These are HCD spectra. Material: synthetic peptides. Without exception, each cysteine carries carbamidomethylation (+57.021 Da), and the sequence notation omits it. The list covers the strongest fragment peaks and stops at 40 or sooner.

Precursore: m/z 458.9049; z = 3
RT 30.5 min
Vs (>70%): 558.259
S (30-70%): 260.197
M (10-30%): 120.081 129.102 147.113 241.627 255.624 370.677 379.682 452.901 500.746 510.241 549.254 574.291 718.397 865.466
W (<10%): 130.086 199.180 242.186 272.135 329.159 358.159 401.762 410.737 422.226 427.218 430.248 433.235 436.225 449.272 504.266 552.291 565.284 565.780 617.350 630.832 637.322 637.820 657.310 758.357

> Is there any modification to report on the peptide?
None.

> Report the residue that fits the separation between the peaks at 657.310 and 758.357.
The difference is 101.047, which corresponds to threonine (T), residue mass 101.048.

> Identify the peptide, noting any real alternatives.
RDTHFTIEDLK
Match confidence: very strong

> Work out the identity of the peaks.
558.259 is b9++ | 260.197 is y2+ | 510.241 is b4+ | 452.901 is prec-H2O+++ | 379.682 is b6++ | 718.397 is y6+ | 129.102 is y1-H2O+ | 147.113 is y1+ | 255.624 is b4++ | 120.081 is immonium F | 549.254 is b9-H2O++ | 370.677 is b6-H2O++ | 500.746 is b8++ | 865.466 is y7+ | 617.350 is y5+ | 329.159 is b5++ | 272.135 is b2+ | 552.291 is y9++ | 427.218 is b7-H2O++ | 436.225 is b7++ | 657.310 is b5+ | 242.186 is y2-H2O+ | 758.357 is b6+ | 130.086 is y1-NH3+ | 358.159 is IED internal | 433.235 is y7++ | 504.266 is y4+